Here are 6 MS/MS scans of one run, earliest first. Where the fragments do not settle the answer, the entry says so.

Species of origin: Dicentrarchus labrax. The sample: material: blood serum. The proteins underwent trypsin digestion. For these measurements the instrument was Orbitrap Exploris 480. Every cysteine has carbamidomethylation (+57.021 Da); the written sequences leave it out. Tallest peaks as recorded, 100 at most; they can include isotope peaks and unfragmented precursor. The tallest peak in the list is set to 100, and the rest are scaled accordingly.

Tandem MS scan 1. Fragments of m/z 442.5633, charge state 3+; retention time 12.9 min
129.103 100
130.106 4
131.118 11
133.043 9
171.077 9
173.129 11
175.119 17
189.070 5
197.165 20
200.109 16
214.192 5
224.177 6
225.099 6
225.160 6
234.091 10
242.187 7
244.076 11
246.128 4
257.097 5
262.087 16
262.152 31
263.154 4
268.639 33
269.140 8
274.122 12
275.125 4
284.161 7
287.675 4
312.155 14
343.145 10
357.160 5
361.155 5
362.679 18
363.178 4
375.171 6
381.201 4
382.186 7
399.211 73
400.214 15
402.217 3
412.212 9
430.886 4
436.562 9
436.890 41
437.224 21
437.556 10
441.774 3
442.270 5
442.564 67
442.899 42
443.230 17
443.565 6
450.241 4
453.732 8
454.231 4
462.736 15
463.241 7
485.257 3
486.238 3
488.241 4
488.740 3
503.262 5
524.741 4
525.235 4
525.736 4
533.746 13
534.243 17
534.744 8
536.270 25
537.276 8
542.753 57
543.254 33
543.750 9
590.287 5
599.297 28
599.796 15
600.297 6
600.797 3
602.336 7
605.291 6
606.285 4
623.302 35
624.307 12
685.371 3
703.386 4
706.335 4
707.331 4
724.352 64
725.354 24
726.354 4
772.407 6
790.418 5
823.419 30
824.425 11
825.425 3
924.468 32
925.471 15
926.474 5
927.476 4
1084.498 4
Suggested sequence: unassigned

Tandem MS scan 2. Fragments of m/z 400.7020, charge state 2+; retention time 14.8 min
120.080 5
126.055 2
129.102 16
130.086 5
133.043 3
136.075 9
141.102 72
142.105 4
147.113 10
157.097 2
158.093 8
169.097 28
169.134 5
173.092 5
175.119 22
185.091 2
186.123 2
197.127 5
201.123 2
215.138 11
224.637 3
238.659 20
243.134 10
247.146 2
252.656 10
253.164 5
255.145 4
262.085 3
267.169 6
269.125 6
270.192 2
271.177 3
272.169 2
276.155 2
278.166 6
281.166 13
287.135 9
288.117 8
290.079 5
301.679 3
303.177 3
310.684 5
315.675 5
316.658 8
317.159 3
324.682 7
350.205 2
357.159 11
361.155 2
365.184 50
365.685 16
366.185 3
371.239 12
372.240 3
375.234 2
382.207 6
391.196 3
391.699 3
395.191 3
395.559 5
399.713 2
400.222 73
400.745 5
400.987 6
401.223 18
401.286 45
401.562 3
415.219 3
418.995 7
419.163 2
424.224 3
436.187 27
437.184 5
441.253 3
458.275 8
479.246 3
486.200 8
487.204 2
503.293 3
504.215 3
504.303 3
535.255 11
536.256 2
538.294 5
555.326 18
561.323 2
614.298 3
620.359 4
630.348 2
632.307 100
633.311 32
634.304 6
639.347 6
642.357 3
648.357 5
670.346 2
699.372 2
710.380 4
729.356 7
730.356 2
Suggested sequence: APPQMEK (50%); else other (50%)
Annotation: 632.307 y5, 141.102 a2, 365.184 y6^2, 633.311 y5+i, 169.097 b2, 365.685 y6^2+i, 129.102 y1-18, 357.159 int PQM, 535.255 y4, 147.113 y1, 316.658 y5^2, 486.200 int PQME, 729.356 y6, 130.086 y1-17, 142.105 a2+i, 614.298 y5-18, 317.159 y5^2+i, 366.185 y6^2+2i, 536.256 y4+i, 487.204 int PQME+i, 730.356 y6+i, 276.155 y2
Probable co-eluting peptide: KVQHATYTVR (3+, m/z 401.56): 175.119 y1, 375.234 y3, 538.294 y4, 639.347 y5, 710.380 y6

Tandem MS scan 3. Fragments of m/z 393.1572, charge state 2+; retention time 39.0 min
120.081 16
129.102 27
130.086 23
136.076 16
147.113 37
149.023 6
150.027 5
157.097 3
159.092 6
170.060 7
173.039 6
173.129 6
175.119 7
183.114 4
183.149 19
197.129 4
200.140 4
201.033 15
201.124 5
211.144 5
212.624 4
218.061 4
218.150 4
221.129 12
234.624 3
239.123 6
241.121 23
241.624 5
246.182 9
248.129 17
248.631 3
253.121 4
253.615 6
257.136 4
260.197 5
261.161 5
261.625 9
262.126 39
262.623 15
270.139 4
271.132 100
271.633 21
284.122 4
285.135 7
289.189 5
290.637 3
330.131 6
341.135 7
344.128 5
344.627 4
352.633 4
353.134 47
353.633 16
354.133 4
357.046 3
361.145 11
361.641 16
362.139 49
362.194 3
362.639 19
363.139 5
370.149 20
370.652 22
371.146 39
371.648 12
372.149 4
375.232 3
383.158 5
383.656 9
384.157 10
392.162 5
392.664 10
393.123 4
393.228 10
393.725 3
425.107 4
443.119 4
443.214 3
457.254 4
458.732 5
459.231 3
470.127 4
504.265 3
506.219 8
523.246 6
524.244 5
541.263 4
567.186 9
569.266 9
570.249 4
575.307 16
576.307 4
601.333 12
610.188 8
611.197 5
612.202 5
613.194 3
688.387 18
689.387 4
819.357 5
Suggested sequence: no confident match

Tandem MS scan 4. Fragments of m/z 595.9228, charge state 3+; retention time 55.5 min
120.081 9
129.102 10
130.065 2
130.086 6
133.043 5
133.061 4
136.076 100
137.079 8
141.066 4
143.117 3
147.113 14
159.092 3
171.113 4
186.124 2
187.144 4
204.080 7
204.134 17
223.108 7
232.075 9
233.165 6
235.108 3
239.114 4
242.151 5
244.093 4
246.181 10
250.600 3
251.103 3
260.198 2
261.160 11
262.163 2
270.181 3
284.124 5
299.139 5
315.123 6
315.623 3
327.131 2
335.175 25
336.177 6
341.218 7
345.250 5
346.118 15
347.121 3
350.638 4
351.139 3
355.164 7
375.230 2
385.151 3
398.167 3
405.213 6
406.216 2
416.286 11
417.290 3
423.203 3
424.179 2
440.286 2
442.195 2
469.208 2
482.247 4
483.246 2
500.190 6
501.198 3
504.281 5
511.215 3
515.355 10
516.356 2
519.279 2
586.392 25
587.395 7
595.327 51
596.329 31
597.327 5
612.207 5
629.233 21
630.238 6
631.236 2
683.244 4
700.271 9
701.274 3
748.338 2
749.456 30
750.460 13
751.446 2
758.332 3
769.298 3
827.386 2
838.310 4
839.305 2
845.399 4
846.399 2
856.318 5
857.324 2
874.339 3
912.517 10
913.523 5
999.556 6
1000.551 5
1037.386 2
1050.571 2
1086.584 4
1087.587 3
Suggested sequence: not identified

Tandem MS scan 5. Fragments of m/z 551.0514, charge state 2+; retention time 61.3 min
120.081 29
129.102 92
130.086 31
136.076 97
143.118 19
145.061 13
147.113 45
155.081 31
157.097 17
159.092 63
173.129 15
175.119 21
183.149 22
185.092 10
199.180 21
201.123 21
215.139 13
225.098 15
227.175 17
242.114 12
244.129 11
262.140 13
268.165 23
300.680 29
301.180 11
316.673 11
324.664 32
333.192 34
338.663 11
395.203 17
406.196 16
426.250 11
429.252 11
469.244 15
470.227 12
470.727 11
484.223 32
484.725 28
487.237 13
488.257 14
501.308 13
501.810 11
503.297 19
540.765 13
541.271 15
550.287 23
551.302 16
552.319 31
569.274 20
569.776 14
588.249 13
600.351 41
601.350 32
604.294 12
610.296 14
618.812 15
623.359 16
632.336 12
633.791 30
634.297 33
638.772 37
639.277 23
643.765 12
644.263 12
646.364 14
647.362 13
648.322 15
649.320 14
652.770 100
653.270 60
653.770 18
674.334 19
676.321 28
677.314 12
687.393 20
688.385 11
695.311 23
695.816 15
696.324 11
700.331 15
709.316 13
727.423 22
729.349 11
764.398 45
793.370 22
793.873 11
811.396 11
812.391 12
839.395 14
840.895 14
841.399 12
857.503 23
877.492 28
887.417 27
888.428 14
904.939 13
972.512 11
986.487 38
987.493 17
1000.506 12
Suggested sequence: not identified

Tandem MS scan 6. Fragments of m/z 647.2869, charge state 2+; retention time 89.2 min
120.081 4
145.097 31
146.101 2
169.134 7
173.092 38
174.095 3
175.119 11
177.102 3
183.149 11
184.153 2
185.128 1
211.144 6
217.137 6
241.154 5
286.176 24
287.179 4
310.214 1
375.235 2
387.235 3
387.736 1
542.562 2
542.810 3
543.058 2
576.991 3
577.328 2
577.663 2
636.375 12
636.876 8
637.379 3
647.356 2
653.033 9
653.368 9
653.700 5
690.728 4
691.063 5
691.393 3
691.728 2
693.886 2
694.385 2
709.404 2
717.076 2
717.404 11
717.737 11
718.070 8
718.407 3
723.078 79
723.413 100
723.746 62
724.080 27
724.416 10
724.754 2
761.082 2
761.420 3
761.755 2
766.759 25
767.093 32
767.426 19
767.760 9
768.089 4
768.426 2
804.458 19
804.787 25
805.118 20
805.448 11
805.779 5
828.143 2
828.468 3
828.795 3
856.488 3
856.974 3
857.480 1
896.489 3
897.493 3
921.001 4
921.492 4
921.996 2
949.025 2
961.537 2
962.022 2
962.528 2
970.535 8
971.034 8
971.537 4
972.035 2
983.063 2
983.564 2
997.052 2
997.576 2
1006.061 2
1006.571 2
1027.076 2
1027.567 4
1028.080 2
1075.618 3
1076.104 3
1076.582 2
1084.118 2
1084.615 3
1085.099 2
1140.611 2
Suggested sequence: no confident match